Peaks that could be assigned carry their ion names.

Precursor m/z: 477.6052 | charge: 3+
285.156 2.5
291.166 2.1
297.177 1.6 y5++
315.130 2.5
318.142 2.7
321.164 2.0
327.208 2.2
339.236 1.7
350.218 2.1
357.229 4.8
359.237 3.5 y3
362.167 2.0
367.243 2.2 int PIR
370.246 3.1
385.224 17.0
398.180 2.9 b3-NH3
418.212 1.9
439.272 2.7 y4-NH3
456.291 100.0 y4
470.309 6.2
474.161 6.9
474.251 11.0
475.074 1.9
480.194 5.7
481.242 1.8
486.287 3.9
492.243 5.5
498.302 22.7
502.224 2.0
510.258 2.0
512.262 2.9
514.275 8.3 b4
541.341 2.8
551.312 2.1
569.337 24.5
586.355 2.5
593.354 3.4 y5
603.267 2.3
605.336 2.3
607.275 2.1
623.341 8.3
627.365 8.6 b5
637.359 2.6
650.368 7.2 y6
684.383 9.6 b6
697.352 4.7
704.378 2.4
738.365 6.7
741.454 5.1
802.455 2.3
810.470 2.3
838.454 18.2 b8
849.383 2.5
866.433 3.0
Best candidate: [Gln->pyro-Glu]-QFRVIGPGHPIRA
Assignment confidence: 0.99
Modified residues: cyclisation to pyroglutamate on the N-terminus | Monoisotopic mass: 1429.7943 Da | Precursor error: -0.3 ppm | Matched intensity: 46% | Protein match: Myelin-oligodendrocyte glycoprotein (Cadr_000022171, A0A5N4CT17) | Residues: 56-68 | Measured neutral mass: 1429.794 Da | Residues the ladder does not order: Q1-V4, I11-A13

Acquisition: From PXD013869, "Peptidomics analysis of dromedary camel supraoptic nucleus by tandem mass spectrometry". The sample was taken from Camelus dromedarius. Seasonal peptidomics of the dromedary camel supraoptic nucleus, part of a study linking hypothalamo-neurohypophyseal system adaptation to summer dehydration. Tissue extracts from summer (n=3) and winter (n=4) animals were pooled by season, fractionated by HPLC, and peptide-containing fractions were characterized by LC-MS/MS for qualitative comparison. Supraoptic nucleus extracted in aqueous 2,5-dihydroxybenzoic acid; extracts pooled by season, fractionated on C18 HPLC (HFBA) every 2 min; selected fractions analysed by nano-LC (PepMap C18, formic acid/acetonitrile) MS/MS on Bruker Impact HD with CaptiveSpray. Undigested sample; no protease applied. For these measurements the instrument was impact HD.